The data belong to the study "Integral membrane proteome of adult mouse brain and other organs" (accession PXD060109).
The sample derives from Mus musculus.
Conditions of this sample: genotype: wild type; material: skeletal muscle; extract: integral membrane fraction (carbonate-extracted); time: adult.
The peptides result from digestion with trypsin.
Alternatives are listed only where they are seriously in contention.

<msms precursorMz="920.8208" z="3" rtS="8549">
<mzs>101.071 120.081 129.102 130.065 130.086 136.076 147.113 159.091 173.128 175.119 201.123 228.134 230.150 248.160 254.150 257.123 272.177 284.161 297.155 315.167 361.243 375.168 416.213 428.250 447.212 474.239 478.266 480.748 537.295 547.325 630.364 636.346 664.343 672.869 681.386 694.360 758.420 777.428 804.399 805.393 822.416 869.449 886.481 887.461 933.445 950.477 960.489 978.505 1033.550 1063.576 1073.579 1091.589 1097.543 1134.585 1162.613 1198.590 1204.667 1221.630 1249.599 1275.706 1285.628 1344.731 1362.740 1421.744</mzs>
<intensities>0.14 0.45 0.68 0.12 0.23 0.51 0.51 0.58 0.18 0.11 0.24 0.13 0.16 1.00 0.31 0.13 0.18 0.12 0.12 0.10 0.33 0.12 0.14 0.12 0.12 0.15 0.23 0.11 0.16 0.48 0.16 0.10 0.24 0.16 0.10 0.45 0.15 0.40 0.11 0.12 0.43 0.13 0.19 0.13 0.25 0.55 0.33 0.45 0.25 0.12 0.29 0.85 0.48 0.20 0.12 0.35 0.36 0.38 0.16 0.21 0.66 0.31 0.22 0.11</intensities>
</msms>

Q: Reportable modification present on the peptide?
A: Yes; oxidation on M20.

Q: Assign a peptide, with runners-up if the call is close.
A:
* KYSVWIGGSILASLSTFQQM[Oxidation]WITK - 99%

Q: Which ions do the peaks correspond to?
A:
101.071	imm(Q)
120.081	imm(F)
129.102	y1-H2O
130.086	y1-NH3
136.076	imm(Y)
147.113	y1
159.091	imm(W)
173.128	internal SI-CO
201.123	internal SI
228.134	internal IGG
230.150	y2-H2O
248.160	y2
257.123	internal QQ
315.167	internal IGGS
361.243	y3
478.266	b4
480.748	b9-H2O^2+
537.295	b10-H2O^2+
547.325	y4
630.364	y5-CH4SO
636.346	a5
664.343	b5
672.869	b13-H2O^2+
694.360	y5
758.420	y6-CH4SO
777.428	b6
804.399	y6-H2O
805.393	y6-NH3
822.416	y6
886.481	y7-CH4SO
933.445	y7-NH3
950.477	y7
960.489	b9-H2O
978.505	b9
1033.550	y8-CH4SO
1073.579	b10-H2O
1091.589	b10
1097.543	y8
1198.590	y9
1204.667	b11
1221.630	y10-CH4SO
1275.706	b12
1285.628	y10
1344.731	b13-H2O
1362.740	b13
1421.744	y12-CH4SO

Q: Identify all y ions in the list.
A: y1, y2, y3, y4, y5, y6, y7, y8, y9 and y10.

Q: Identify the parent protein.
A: Actin, alpha skeletal muscle (Acta1, P68134), residues 338 to 361.